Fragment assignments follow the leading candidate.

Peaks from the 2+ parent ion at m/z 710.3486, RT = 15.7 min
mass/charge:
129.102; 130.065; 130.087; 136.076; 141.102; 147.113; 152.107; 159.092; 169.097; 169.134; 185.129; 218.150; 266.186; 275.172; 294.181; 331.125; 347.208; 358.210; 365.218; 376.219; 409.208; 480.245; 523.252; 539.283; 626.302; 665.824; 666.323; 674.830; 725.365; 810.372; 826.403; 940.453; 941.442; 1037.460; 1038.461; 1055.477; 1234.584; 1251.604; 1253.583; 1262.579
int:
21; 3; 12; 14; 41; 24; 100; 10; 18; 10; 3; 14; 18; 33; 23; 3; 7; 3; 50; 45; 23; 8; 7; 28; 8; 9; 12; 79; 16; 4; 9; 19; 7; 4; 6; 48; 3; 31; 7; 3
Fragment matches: 147.11 y1 | 218.15 y2 | 275.17 y3 | 376.22 y4 | 539.28 y5 | 725.37 y6 | 826.40 y7 | 940.45 y8 | 1055.48 y9 | 1251.60 y10 | 626.30 y10^2 | 674.83 y11^2 | 169.10 b2 | 365.22 b3 | 480.25 b4 | 129.10 y1-18 | 130.09 y1-17 | 358.21 y4-18 | 1037.46 y9-18 | 1038.46 y9-17 | 1234.58 y10-17 | 665.82 y11-18^2 | 666.32 y11-17^2 | 347.21 b3-18 | 141.10 a2 | 266.19 internal-PK[Crotonyl]-28 | 294.18 internal-PK[Crotonyl] | 331.13 internal-DNT | 409.21 internal-PK[Crotonyl]D | 523.25 internal-PK[Crotonyl]DN | 136.08 imm(Y) | 159.09 imm(W)
Putative IDs:
1) APK[Crotonyl]DNTWYTGAK - 90%
Modifications: crotonylation on K3
Molecular formula: C65H94N16O20
Calculated monoisotopic mass: 1418.6830 Da
Matched intensity: 83%
Backbone bonds with an ion: 11 of 11
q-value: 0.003
Organism: Escherichia coli
Neutral mass: 1418.683 Da
Specificity: one end was not made by the enzyme
Stretches of unproven order: none

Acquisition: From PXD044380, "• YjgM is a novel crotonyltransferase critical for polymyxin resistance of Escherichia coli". Sample origin: Escherichia coli. Recorded for this sample: material: whole-cell protein; genotype: wild type; extract: crotonyl-lysine peptide enrichment. Digest: trypsin. Run on Q Exactive, fragmented with HCD.